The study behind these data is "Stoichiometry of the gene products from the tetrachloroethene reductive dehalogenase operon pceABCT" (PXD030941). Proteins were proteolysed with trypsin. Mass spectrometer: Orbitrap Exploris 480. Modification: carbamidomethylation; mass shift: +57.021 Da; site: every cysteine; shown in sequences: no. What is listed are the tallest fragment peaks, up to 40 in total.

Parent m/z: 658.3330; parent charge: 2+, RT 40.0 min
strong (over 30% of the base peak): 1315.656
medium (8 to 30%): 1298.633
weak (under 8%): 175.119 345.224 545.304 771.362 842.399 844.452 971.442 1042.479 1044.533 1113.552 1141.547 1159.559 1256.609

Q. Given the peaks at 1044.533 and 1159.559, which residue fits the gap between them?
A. The step is 115.026; aspartate (D) has residue mass 115.027 and matches it.

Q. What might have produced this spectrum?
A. RDAEVAEAEAVR
Reliability: secure

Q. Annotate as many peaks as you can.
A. 175.119 (y1), 345.224 (y3), 545.304 (y5), 771.362 (b7), 842.399 (b8), 844.452 (y8), 971.442 (b9), 1042.479 (b10), 1044.533 (y10), 1113.552 (a11), 1141.547 (b11), 1159.559 (y11), 1315.656 (precursor)